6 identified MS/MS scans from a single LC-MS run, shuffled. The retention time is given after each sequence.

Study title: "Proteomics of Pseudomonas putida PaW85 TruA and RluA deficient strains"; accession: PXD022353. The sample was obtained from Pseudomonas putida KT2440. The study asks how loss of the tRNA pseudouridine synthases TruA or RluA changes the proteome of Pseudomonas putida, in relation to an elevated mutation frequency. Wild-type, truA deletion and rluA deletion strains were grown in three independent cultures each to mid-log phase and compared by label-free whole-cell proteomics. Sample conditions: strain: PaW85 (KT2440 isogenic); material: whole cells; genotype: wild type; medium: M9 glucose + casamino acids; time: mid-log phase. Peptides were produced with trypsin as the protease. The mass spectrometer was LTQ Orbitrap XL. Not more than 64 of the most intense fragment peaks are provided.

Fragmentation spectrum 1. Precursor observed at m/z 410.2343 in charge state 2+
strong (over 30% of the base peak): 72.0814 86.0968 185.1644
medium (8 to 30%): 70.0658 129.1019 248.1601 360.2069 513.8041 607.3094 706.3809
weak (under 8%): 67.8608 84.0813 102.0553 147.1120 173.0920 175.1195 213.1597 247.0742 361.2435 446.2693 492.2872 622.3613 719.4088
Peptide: LVDMLTK - almost certain, 99%
Identified fragments: 147.11 y1 | 248.16 y2 | 361.24 y3 | 492.29 y4 | 607.31 y5 | 706.38 y6 | 213.16 b2 | 129.10 y1-H2O | 185.16 a2 | 247.07 internal DM | 72.08 immonium V | 84.08 immonium K-NH3 | 86.10 immonium L/I
tR = 94.1 min

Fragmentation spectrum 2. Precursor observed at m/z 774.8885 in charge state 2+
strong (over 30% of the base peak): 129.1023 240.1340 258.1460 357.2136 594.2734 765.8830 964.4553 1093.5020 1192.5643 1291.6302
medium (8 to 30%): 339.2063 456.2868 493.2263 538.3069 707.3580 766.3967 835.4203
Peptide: EKVVEEQLTTC[Carbamidomethyl]GR - almost certain, 99%
Identified fragments: 493.23 y4 | 594.27 y5 | 707.36 y6 | 835.42 y7 | 964.46 y8 | 1093.50 y9 | 1192.56 y10 | 1291.63 y11 | 258.15 b2 | 357.21 b3 | 456.29 b4 | 240.13 b2-H2O | 339.21 b3-H2O | 765.88 prec-H2O^2+
tR = 64.6 min

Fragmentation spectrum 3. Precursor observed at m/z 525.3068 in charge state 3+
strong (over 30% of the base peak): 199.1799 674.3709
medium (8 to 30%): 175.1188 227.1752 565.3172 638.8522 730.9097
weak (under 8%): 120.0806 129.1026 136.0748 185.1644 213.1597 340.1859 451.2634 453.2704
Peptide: LIAFLDRAESVLAR - highly likely, 95%
Identified fragments: 175.12 y1 | 451.26 y8^2+ | 565.32 y10^2+ | 638.85 y11^2+ | 730.91 y13^2+ | 227.18 b2 | 199.18 a2 | 185.16 internal VL-CO | 213.16 internal VL | 120.08 immonium F
tR = 197.5 min

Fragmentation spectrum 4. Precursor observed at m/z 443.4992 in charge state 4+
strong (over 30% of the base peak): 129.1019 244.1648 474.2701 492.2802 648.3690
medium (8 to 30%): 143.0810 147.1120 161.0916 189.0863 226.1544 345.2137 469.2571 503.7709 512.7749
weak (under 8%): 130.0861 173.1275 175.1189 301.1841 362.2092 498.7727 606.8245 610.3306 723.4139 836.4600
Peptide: STGKVHLVDSVGVFTPK - almost certain, 99%
Identified fragments: 147.11 y1 | 244.16 y2 | 345.21 y3 | 492.28 y4 | 648.37 y6 | 189.09 b2 | 610.33 b6 | 723.41 b7 | 362.21 b7^2+ | 469.26 b9^2+ | 512.77 b10^2+ | 129.10 y1-H2O | 130.09 y1-NH3 | 226.15 y2-H2O | 474.27 y4-H2O | 503.77 b10-H2O^2+ | 161.09 a2
tR = 116.6 min

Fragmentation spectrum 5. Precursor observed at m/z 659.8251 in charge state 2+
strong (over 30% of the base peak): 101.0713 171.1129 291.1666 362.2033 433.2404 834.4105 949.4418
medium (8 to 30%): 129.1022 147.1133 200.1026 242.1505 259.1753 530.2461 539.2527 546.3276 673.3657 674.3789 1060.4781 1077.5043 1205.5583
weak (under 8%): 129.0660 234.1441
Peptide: LGAQDC[Carbamidomethyl]QLAAGSK - almost certain, 99%
Identified fragments: 147.11 y1 | 234.14 y2 | 291.17 y3 | 362.20 y4 | 433.24 y5 | 546.33 y6 | 674.38 y7 | 834.41 y8 | 949.44 y9 | 1077.50 y10 | 539.25 y10^2+ | 1205.56 y12 | 171.11 b2 | 242.15 b3 | 129.10 y1-H2O | 1060.48 y10-NH3 | 530.25 y10-H2O^2+ | 129.07 internal GA | 200.10 internal AQ | 101.07 immonium Q
tR = 56.1 min

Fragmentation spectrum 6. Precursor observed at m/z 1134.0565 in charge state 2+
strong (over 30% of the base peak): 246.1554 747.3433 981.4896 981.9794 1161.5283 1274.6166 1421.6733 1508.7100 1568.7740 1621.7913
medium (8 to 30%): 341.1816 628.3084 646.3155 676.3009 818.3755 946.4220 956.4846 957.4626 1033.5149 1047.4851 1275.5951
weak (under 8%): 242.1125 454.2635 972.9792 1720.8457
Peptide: AFSPGSVLSFLNTQAAWEDAR - almost certain, 99%
Identified fragments: 246.16 y2 | 676.30 y5 | 747.34 y6 | 818.38 y7 | 946.42 y8 | 1047.49 y9 | 1161.53 y10 | 1274.62 y11 | 1421.67 y12 | 1508.71 y13 | 1621.79 y14 | 1720.85 y15 | 981.49 y18^2+ | 646.32 b7 | 972.98 y18-NH3^2+ | 628.31 b7-H2O | 242.11 internal SPG | 341.18 internal PGSV | 454.26 internal PGSVL
tR = 255.2 min